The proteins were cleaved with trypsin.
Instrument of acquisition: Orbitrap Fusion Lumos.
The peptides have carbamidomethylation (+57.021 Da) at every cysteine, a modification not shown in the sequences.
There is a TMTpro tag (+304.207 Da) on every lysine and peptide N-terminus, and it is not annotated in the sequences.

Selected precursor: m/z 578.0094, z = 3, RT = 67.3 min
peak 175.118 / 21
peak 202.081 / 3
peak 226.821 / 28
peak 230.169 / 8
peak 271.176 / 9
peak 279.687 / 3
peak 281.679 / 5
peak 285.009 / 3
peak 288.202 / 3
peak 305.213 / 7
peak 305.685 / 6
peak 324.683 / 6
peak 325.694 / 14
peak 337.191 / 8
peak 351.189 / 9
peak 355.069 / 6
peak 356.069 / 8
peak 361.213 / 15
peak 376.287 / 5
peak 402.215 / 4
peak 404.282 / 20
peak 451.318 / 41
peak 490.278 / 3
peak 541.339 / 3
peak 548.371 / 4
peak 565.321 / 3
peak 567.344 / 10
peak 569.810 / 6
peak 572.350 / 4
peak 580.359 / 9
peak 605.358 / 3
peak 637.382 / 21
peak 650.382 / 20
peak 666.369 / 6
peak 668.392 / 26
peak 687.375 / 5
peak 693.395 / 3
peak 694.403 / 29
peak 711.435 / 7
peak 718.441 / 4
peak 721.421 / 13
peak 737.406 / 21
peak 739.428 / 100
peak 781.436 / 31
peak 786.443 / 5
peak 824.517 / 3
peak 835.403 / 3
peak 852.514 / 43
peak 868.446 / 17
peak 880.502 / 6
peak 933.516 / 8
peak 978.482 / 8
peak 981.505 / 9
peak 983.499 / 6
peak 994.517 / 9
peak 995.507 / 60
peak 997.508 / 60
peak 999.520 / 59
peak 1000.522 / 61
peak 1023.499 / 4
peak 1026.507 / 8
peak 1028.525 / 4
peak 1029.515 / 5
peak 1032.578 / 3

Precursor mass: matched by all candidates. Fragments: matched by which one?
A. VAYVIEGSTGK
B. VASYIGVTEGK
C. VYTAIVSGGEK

C, i.e. VYTAIVSGGEK. Matched b and y ions stand at 2 for A, 3 for B and 11 for C.

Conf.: 0.99
Ions assigned: 202.081 internal-SGG | 281.679 y2-H2O^2 | 305.213 whole tag | 376.287 a1 | 404.282 b1 | 451.318 y1 | 567.344 b2 | 580.359 y2 | 637.382 y3 | 650.382 b3-H2O | 668.392 b3 | 694.403 y4 | 711.435 a4 | 721.421 b4-H2O | 739.428 b4 | 781.436 y5 | 824.517 a5 | 852.514 b5 | 880.502 y6